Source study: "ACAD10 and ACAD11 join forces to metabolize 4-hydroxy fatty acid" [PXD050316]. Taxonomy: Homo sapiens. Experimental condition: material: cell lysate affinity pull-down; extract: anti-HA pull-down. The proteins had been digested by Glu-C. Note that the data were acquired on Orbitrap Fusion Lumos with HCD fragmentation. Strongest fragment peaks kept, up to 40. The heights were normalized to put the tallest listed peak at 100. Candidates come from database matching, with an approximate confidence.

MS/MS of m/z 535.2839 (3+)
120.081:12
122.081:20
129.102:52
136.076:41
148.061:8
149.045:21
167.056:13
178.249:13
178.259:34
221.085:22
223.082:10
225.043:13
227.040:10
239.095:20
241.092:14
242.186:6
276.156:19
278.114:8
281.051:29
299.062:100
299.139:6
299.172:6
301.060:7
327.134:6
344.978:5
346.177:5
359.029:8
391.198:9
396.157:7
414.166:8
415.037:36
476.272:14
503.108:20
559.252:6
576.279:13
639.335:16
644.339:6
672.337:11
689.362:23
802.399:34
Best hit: YNLANIIYYSLKE
Estimated confidence: near certain, 99%
Molecular formula: C76H114N16O22
Calculated mass: 1602.8294 Da
Precursor error: +0.3 ppm
Bonds covered: 9 of 12
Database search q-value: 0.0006
From protein: ATP synthase F(1) complex subunit gamma, mitochondrial (ATP5F1C, P36542)
Position in protein: 232-244
Species: Homo sapiens
Peak labels:
120.081:12 = ?
122.081:20 = ?
129.102:52 = ?
136.076:41 = immonium Y
148.061:8 = y1
149.045:21 = ?
167.056:13 = ?
178.249:13 = ?
178.259:34 = ?
221.085:22 = ?
223.082:10 = ?
225.043:13 = ?
227.040:10 = ?
239.095:20 = ?
241.092:14 = ?
242.186:6 = ?
276.156:19 = y2
278.114:8 = b2
281.051:29 = ?
299.062:100 = ?
299.139:6 = ?
299.172:6 = internal-NLA
301.060:7 = ?
327.134:6 = ?
344.978:5 = ?
346.177:5 = ?
359.029:8 = ?
391.198:9 = b3
396.157:7 = internal-YYS-H2O
414.166:8 = internal-YYS
415.037:36 = ?
476.272:14 = y4
503.108:20 = ?
559.252:6 = b5-NH3
576.279:13 = b5
639.335:16 = y5
644.339:6 = ?
672.337:11 = b6-NH3
689.362:23 = b6
802.399:34 = y6